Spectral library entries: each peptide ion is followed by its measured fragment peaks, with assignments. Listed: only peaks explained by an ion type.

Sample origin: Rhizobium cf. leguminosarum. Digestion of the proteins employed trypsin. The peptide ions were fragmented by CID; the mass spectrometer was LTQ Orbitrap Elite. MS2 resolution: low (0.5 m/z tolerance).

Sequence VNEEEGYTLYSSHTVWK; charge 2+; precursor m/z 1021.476
333.1 <18> [y2], 533.2 <13> [y4], 670.2 <18> [y5], 757.3 <24> [y6], 758.2 <9> [y6 M+1], 821.2 <8> [b7]
844.4 <61> [y7], 845.3 <19> [y7 M+1], 914.9 <20> [y15^2+], 972.0 <14> [y16^2+], 989.4 <19> [y8-H2O], 1007.4 <100> [y8]
1008.4 <42> [y8 M+1], 1120.5 <41> [y9], 1121.6 <23> [y9 M+1], 1180.5 <11> [b10-H2O], 1181.5 <10> [b10-H2O M+1], 1203.5 <16> [y10-H2O]
1221.6 <75> [y10], 1222.6 <72> [y10 M+1], 1384.6 <15> [y11], 1424.7 <9> [y12-NH3], 1441.7 <59> [y12], 1442.7 <42> [y12 M+1]
1491.6 <8> [b13-H2O], 1509.6 <12> [b13], 1570.7 <21> [y13], 1571.7 <20> [y13 M+1], 1610.6 <10> [b14], 1611.6 <10> [b14 M+1]
1691.7 <15> [b15-H2O], 1709.7 <33> [b15], 1710.9 <16> [b15 M+1], 1895.8 <9> [b16]
Confidence in the match: 0.99

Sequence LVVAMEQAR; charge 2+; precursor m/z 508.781
175.0 <4> [y1], 185.0 <25> [a2], 213.0 <34> [b2], 246.0 <7> [y2], 312.0 <20> [b3], 374.0 <12> [y3]
383.1 <15> [b4], 402.5 <47> [y7^2+], 485.1 <5> [y4-H2O], 486.2 <8> [a5 or y4-NH3], 499.6 <12> [p-H2O^2+], 503.2 <13> [y4]
634.2 <43> [y5], 635.2 <9> [y5 M+1], 643.1 <4> [b6], 705.2 <66> [y6], 706.2 <15> [y6 M+1], 771.2 <5> [b7]
804.3 <100> [y7], 805.3 <30> [y7 M+1], 842.2 <6> [b8]
Confidence in the match: 0.99

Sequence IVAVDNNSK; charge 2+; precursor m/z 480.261
185.0 <21> [a2], 212.9 <25> [b2], 284.0 <9> [b3], 355.1 <2> [a4], 374.1 <3> [y7^2+], 383.1 <4> [b4]
462.1 <3> [y4], 471.2 <6> [p-H2O^2+], 577.2 <12> [y5], 578.0 <2> [y5 M+1], 676.2 <12> [y6], 677.2 <3> [y6 M+1]
747.2 <100> [y7], 748.3 <22> [y7 M+1], 846.4 <2> [y8]
Confidence in the match: 0.99

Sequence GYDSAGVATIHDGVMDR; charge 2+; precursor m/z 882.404
421.0 <10> [y3], 522.1 <5> [y9^2+], 557.6 <5> [y10^2+], 577.2 <40> [y5], 578.2 <9> [y5 M+1], 622.1 <5> [a7]
632.2 <14> [b7-H2O], 635.8 <21> [y12^2+], 650.2 <11> [b7], 671.1 <7> [y13^2+], 675.3 <5> [y6-NH3], 692.2 <24> [y6]
693.1 <11> [y6 M+1], 714.8 <38> [y14^2+], 721.2 <10> [b8], 763.3 <5> [y15-H2O^2+], 772.3 <10> [y15^2+], 804.2 <10> [b9-H2O]
822.2 <6> [b9], 829.2 <77> [y7], 830.2 <29> [y7 M+1], 873.2 <12> [p-H2O^2+], 917.3 <10> [b10-H2O], 942.4 <40> [y8]
943.4 <12> [y8 M+1], 1025.4 <5> [y9-H2O], 1043.4 <58> [y9], 1044.4 <20> [y9 M+1], 1072.4 <16> [b11], 1073.4 <5> [b11 M+1]
1096.4 <12> [y10-H2O], 1114.4 <100> [y10], 1115.4 <56> [y10 M+1], 1187.5 <19> [b12], 1188.5 <12> [b12 M+1], 1213.5 <11> [y11]
1270.6 <37> [y12], 1271.6 <17> [y12 M+1], 1341.7 <6> [y13], 1343.6 <12> [b14], 1589.6 <9> [b16], 1590.7 <9> [b16 M+1]
Confidence in the match: 0.99

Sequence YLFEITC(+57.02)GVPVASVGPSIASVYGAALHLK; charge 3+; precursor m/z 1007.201
872.3 <10> [y8], 968.9 <100> [y20^2+], 1018.7 <5> [y21^2+], 1047.1 <27> [y22^2+], 1083.4 <29> [b9], 1084.3 <10> [b9 M+1]
1127.0 <32> [y23^2+], 1129.6 <5> [y11], 1177.5 <67> [y24^2+], 1234.4 <15> [y25^2+], 1299.0 <9> [y26^2+], 1372.2 <9> [y27^2+]
1483.7 <5> [y15]
Confidence in the match: 0.99